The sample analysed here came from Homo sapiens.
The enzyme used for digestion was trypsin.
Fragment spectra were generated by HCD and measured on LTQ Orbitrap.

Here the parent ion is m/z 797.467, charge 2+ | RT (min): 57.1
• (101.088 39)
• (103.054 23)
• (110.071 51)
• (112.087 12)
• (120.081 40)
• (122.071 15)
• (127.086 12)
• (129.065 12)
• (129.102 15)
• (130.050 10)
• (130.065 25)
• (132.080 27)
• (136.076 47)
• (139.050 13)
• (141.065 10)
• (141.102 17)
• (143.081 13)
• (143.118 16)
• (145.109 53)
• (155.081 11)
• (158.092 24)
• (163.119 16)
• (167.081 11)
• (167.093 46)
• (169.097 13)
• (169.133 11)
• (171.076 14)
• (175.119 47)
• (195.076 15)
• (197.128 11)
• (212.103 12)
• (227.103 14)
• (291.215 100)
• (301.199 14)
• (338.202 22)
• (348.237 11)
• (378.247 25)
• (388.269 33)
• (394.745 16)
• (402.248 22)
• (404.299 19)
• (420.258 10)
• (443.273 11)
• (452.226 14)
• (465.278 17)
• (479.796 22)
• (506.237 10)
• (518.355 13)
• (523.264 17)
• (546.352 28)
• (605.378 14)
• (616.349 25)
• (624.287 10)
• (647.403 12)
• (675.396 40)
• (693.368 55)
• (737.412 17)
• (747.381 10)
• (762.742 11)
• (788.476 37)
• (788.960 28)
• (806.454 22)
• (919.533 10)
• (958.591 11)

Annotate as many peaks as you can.
112.087 is imm R-17 | 136.076 is imm Y | 145.109 is whole tag | 158.092 is y1-17 | 175.119 is y1 | 452.226 is y3 | 479.796 is b6(2+) | 506.237 is y4-17 | 518.355 is a2 | 523.264 is y4 | 546.352 is b2 | 647.403 is a3 | 675.396 is b3 | 693.368 is y6 | 788.476 is b4 | 788.960 is precursor-17(2+) | 806.454 is y7 | 919.533 is y8 | 958.591 is b6

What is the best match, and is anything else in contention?
[+144.1021]-K[+144.1021]EELIGIAYNR, probability 99%

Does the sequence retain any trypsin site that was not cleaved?
1: after K1.

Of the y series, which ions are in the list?
y1, y3, y4, y6, y7 and y8.

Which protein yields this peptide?
Fermitin family homolog 2 (FERMT2, Q96AC1), residues 582 to 592.

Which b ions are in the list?
b2, b3, b4 and b6.